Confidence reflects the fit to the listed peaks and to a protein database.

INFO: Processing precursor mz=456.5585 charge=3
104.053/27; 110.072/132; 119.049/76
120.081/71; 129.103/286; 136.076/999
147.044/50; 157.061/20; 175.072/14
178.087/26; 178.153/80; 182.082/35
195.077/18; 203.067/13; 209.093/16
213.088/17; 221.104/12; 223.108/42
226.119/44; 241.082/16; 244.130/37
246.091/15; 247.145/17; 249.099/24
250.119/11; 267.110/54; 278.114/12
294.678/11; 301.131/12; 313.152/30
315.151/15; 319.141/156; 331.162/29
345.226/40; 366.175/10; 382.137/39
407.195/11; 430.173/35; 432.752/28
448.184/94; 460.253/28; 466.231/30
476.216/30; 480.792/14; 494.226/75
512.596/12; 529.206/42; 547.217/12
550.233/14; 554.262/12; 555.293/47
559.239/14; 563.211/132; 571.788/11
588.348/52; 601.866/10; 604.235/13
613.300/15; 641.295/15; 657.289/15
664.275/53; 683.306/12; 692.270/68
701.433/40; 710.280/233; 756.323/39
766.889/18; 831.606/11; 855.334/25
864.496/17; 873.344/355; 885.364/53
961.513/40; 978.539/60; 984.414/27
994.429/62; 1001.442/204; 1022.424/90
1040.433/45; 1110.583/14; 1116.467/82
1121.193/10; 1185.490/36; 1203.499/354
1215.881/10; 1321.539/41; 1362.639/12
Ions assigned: 345.226 y3, 460.253 y4, 588.348 y5, 294.678 y5++, 701.433 y6, 864.496 y7, 432.752 y7++, 978.539 y8, 555.293 y9++, 961.513 y8-NH3, 241.082 b2-H2O, 104.053 M immonium, 136.076 Y immonium
Ranking:
- EEMNYIKDVRA, 99%
Elemental formula: C58H94N16O20S | Monoisotopic mass: 1366.6551 Da | Precursor mass error: -1.0 ppm | Backbone bonds with an ion: 7 of 10 | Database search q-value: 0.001 | From protein: Myocardial zonula adherens protein (MYZAP, P0CAP1) | Location: 99-109
Apparently also in the isolation window: YSDKYFDEHY (3+, m/z 456.19): 182.082 y1, 319.141 y2, 448.184 y3, 494.226 b4, 563.211 y4, 657.289 b5, 710.280 y5, 873.344 y6, 1001.442 y7, 1116.467 y8, 1185.490 b9, 1203.499 y9

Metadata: The sample under study is from Homo sapiens. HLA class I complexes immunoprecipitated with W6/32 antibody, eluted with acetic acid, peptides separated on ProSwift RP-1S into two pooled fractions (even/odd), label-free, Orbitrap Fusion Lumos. Recorded for this sample: strain: HCT116; material: colon cancer cells. The peptides were analyzed without enzymatic digestion. Instrument = Orbitrap Fusion Lumos.